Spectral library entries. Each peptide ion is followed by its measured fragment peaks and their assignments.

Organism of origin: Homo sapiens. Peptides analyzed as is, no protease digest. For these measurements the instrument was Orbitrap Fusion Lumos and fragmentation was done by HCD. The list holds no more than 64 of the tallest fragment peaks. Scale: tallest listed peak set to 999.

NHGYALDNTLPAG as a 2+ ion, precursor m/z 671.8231
110.071	42	immonium H
112.051	30	?
120.081	89	?
122.081	30	?
127.086	61	?
129.102	161	?
132.066	160	?
136.076	70	immonium Y
141.102	110	PA-CO internal
145.097	30	?
155.082	107	?
169.097	283	PA internal
171.077	88	?
173.128	58	?
178.216	42	?
182.081	47	?
183.149	33	LP-CO internal
185.164	29	?
186.123	30	?
187.107	50	?
189.087	35	?
199.181	31	?
201.124	30	LD-CO internal
211.144	42	LP internal
212.103	42	?
226.119	62	y3-H2O
227.175	30	?
229.118	134	LD internal
230.077	31	DN internal
244.129	999	y3
244.151	30	?
252.109	61	b2
272.125	29	?
286.140	31	?
301.119	35	?
325.187	31	?
336.256	137	?
470.719	32	?
472.194	68	b4
484.715	97	b9-H2O^2+
485.209	32	b9-NH3^2+
493.721	42	b9^2+
531.265	35	?
543.232	89	b5
599.394	34	?
655.325	32	?
656.314	101	b6
715.363	29	?
771.341	114	b7
795.394	31	?
885.383	111	b8
942.422	31	?
951.397	29	?
955.436	29	?
958.436	37	a9
968.423	291	b9-H2O
986.432	185	b9
1054.502	68	?
1055.492	63	?
1064.481	72	?
1071.522	74	a10
1081.507	191	b10-H2O
1099.517	236	b10
1141.497	34	?
Est. probability: 99%

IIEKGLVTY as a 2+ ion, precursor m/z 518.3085
120.081	145	?
129.102	270	?
136.076	350	immonium Y
147.076	52	?
165.055	272	?
166.086	119	?
171.149	95	?
173.128	41	VT-CO internal
182.081	739	y1
199.145	48	?
199.180	999	a2
201.123	80	VT internal
227.175	351	b2
237.123	44	?
240.134	88	EK-H2O internal
249.160	51	?
258.145	65	EK internal
261.156	47	?
265.118	94	y2-H2O
267.134	146	?
270.181	73	GLV internal
281.051	52	?
283.129	651	y2
299.061	123	?
363.250	64	?
371.229	70	IEK internal
398.276	145	KGLV internal
410.240	68	?
415.037	64	?
428.249	58	IEKG internal
481.312	75	?
499.324	149	?
509.308	152	p-H2O^2+
527.319	190	?
528.254	44	?
541.335	88	b5
570.397	72	?
582.359	42	?
609.344	50	?
610.358	123	?
626.425	52	a6
628.369	150	?
640.402	167	?
644.408	41	?
654.419	208	b6
671.444	52	?
680.398	102	y6
723.443	50	?
725.494	101	a7
741.450	100	?
753.487	449	b7
755.467	95	?
759.438	113	?
768.534	68	?
774.399	40	?
791.429	178	y7-H2O
807.439	95	?
808.440	341	?
809.441	691	y7
836.523	175	b8-H2O
854.536	174	b8
906.507	132	?
921.524	111	?
922.525	276	y8
Est. probability: 99%